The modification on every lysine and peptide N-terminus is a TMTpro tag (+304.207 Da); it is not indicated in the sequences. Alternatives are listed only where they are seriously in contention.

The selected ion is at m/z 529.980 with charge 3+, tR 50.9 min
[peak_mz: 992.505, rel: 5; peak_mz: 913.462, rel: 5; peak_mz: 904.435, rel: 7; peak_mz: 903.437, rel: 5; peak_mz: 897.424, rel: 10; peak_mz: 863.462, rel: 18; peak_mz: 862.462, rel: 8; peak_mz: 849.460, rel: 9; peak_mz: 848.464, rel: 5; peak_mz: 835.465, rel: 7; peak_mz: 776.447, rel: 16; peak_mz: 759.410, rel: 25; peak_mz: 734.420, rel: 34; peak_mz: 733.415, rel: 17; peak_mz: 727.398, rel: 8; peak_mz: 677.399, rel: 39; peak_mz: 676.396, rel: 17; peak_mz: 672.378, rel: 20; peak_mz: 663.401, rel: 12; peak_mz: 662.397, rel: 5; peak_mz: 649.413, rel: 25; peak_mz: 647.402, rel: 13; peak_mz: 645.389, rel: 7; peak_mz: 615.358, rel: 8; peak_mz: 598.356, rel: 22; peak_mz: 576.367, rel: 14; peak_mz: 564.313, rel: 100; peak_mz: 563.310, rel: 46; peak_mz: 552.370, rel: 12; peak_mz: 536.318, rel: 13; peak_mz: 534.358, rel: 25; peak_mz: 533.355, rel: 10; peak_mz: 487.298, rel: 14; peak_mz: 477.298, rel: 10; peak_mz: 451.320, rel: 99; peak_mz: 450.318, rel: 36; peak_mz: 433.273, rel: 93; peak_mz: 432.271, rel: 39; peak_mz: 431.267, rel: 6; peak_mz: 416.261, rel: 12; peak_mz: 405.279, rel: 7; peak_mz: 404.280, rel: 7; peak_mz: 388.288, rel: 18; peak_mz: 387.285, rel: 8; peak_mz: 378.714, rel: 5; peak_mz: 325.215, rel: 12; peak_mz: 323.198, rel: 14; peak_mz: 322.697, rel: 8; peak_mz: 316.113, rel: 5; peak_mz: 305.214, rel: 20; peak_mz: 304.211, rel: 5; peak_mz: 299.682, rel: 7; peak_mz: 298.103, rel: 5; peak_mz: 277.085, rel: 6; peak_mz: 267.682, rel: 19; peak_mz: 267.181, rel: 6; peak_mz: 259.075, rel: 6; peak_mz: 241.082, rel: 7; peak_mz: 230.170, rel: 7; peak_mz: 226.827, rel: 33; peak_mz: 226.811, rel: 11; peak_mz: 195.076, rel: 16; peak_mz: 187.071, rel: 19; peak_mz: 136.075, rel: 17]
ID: TAVAEYPTK
Confidence: very strong
Modified residues: only the fixed ones
Intensity explained: 25%
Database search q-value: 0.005
Measured neutral mass: 1586.918 Da
Residues whose order the peaks leave open: T1-A2
Labelled peaks:
[peak_mz: 992.505, rel: 5, ion: unassigned; peak_mz: 913.462, rel: 5, ion: unassigned; peak_mz: 904.435, rel: 7, ion: unassigned; peak_mz: 903.437, rel: 5, ion: unassigned; peak_mz: 897.424, rel: 10, ion: unassigned; peak_mz: 863.462, rel: 18, ion: unassigned; peak_mz: 862.462, rel: 8, ion: unassigned; peak_mz: 849.460, rel: 9, ion: unassigned; peak_mz: 848.464, rel: 5, ion: unassigned; peak_mz: 835.465, rel: 7, ion: unassigned; peak_mz: 776.447, rel: 16, ion: b5; peak_mz: 759.410, rel: 25, ion: unassigned; peak_mz: 734.420, rel: 34, ion: unassigned; peak_mz: 733.415, rel: 17, ion: unassigned; peak_mz: 727.398, rel: 8, ion: unassigned; peak_mz: 677.399, rel: 39, ion: unassigned; peak_mz: 676.396, rel: 17, ion: unassigned; peak_mz: 672.378, rel: 20, ion: unassigned; peak_mz: 663.401, rel: 12, ion: unassigned; peak_mz: 662.397, rel: 5, ion: unassigned; peak_mz: 649.413, rel: 25, ion: y3; peak_mz: 647.402, rel: 13, ion: b4; peak_mz: 645.389, rel: 7, ion: unassigned; peak_mz: 615.358, rel: 8, ion: unassigned; peak_mz: 598.356, rel: 22, ion: unassigned; peak_mz: 576.367, rel: 14, ion: b3; peak_mz: 564.313, rel: 100, ion: unassigned; peak_mz: 563.310, rel: 46, ion: unassigned; peak_mz: 552.370, rel: 12, ion: y2; peak_mz: 536.318, rel: 13, ion: unassigned; peak_mz: 534.358, rel: 25, ion: y2-H2O; peak_mz: 533.355, rel: 10, ion: unassigned; peak_mz: 487.298, rel: 14, ion: unassigned; peak_mz: 477.298, rel: 10, ion: b2; peak_mz: 451.320, rel: 99, ion: y1; peak_mz: 450.318, rel: 36, ion: unassigned; peak_mz: 433.273, rel: 93, ion: unassigned; peak_mz: 432.271, rel: 39, ion: unassigned; peak_mz: 431.267, rel: 6, ion: unassigned; peak_mz: 416.261, rel: 12, ion: unassigned; peak_mz: 405.279, rel: 7, ion: unassigned; peak_mz: 404.280, rel: 7, ion: unassigned; peak_mz: 388.288, rel: 18, ion: unassigned; peak_mz: 387.285, rel: 8, ion: unassigned; peak_mz: 378.714, rel: 5, ion: unassigned; peak_mz: 325.215, rel: 12, ion: y3++; peak_mz: 323.198, rel: 14, ion: unassigned; peak_mz: 322.697, rel: 8, ion: unassigned; peak_mz: 316.113, rel: 5, ion: unassigned; peak_mz: 305.214, rel: 20, ion: cleaved tag; peak_mz: 304.211, rel: 5, ion: unassigned; peak_mz: 299.682, rel: 7, ion: unassigned; peak_mz: 298.103, rel: 5, ion: unassigned; peak_mz: 277.085, rel: 6, ion: unassigned; peak_mz: 267.682, rel: 19, ion: y2-H2O++; peak_mz: 267.181, rel: 6, ion: unassigned; peak_mz: 259.075, rel: 6, ion: unassigned; peak_mz: 241.082, rel: 7, ion: unassigned; peak_mz: 230.170, rel: 7, ion: unassigned; peak_mz: 226.827, rel: 33, ion: unassigned; peak_mz: 226.811, rel: 11, ion: unassigned; peak_mz: 195.076, rel: 16, ion: unassigned; peak_mz: 187.071, rel: 19, ion: unassigned; peak_mz: 136.075, rel: 17, ion: Imm-Y]

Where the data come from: Proteolysis: trypsin. Analysis was carried out on Orbitrap Fusion Lumos.